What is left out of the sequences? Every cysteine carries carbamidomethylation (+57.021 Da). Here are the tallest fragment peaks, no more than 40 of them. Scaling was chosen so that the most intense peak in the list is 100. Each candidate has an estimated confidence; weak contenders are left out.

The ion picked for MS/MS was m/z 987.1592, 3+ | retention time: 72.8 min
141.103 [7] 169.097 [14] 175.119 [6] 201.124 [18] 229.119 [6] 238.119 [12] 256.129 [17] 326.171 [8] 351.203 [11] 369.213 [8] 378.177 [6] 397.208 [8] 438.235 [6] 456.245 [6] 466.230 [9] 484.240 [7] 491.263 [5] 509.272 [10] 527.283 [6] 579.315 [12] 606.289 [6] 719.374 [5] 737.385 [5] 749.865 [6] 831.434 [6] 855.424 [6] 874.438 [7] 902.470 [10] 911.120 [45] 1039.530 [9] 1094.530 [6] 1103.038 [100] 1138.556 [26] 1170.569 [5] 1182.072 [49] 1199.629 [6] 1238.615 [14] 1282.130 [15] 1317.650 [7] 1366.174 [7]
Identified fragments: 1103.038 (y20^2+) | 1182.072 (y22^2+) | 911.120 (y26^3+) | 1138.556 (y21^2+) | 201.124 (a2) | 256.129 (int(PAS)) | 1282.130 (y24^2+) | 1238.615 (y23^2+) | 169.097 (int(PA)) | 579.315 (b6-H2O) | 238.119 (int(PAS-H2O)) | 902.470 (y8) | 466.230 (b5-H2O) | 1039.530 (y9) | 397.208 (b4) | 326.171 (b3) | 369.213 (a4) | 484.240 (b5) | 1317.650 (y25^2+) | 141.103 (int(PA-CO)) | 874.438 (y15^2+) | 1366.174 (y26^2+) | 1094.530 (y20-NH3^2+) | 527.283 (int(PASLSA)) | 456.245 (a5) | 229.119 (b2) | 175.119 (y1) | 831.434 (y7) | 1170.569 (y10) | 737.385 (b8-H2O)
Match: DLPASLSAPMSAAHQLQAMHAQSAELQR
Conf.: fairly confident
Modified residues: none | Monoisotopic mass: 2958.4440 Da | Error: +4.0 ppm | Cleavages seen: 13 of 27 | Taxon: Homo sapiens | Neutral mass: 2958.456 Da | Residues the ladder does not order: D1-L2, P9-A13, H14-A18, Q22-Q27

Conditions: Biological source: Homo sapiens. Sample details: strain: U2OS; material: cells; method: Q Exactive HF. Proteins were digested with trypsin. Method used for fragmentation: HCD.